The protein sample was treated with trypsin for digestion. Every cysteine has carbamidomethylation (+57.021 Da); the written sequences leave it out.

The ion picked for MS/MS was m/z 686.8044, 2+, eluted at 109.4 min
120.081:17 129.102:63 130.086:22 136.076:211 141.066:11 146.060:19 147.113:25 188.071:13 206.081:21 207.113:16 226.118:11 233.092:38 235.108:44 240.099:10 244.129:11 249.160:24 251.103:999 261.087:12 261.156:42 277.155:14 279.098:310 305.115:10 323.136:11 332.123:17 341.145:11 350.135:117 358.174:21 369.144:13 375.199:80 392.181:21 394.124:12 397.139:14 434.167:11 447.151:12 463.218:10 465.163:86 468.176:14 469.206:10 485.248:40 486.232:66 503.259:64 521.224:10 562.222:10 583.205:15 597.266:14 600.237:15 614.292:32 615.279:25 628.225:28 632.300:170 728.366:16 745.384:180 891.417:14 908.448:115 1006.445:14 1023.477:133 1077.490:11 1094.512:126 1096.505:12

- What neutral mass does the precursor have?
  Neutral mass: 1371.594 Da; formula: (m/z − 1.00728) × 2.

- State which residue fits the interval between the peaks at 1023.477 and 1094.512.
  The gap amounts to 71.035; the matching residue is alanine (A) at residue mass 71.037.

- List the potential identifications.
  DYADYLEQNNK
Estimated confidence: secure, 99%

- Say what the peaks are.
  147.11 y1, 261.16 y2, 375.20 y3, 503.26 y4, 632.30 y5, 745.38 y6, 908.45 y7, 1023.48 y8, 1094.51 y9, 279.10 b2, 350.14 b3, 465.16 b4, 628.23 b5, 129.10 y1-H2O, 130.09 y1-NH3, 244.13 y2-NH3, 358.17 y3-NH3, 485.25 y4-H2O, 486.23 y4-NH3, 614.29 y5-H2O, 615.28 y5-NH3, 891.42 y7-NH3, 1006.45 y8-NH3, 1077.49 y9-NH3, 261.09 b2-H2O, 332.12 b3-H2O, 447.15 b4-H2O, 251.10 a2, 207.11 int YA-CO, 235.11 int YA, 249.16 int YL-CO, 277.16 int YL, 392.18 int DYL, 463.22 int ADYL, 521.22 int DYLE, 136.08 imm(Y)